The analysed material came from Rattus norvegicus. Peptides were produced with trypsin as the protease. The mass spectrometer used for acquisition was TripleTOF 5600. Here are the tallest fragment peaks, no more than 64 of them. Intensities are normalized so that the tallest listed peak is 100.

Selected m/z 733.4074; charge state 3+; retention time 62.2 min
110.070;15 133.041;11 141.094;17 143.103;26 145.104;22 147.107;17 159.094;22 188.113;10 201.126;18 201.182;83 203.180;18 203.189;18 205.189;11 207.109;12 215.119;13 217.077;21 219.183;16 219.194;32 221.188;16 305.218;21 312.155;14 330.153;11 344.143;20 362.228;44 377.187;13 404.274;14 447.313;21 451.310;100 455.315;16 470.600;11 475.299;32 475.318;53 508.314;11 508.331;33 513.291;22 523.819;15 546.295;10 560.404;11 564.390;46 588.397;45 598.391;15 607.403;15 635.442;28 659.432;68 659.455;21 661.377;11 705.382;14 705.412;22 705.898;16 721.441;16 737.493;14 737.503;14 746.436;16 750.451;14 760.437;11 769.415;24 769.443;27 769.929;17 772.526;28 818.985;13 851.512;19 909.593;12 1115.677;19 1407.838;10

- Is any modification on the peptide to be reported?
  Yes: an iTRAQ 8-plex tag on the N-terminus, carbamidomethylation on C10 and an iTRAQ 8-plex tag on K15.

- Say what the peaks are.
  451.310 → y1+
508.331 → y2+
607.403 → y3+
721.441 → y4+
362.228 → b1+
475.318 → b2+
588.397 → b3+
659.432 → b4+
772.526 → b5+
1115.677 → b8+
447.313 → a2+
560.404 → a3+
344.143 → internal LDD
133.041 → imm(C(cam))

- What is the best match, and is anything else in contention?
  (+304.21)-GIIAILDDAC(+57.02)MNVGK(+304.21)
Estimated probability: 0.99
Next best: none

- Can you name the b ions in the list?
  b1, b2, b3, b4, b5 and b8.

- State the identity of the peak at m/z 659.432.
  m/z 659.432 is b4+: the first 4 residues (GIIA), charge 1+.

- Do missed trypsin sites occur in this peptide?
  Count: 0.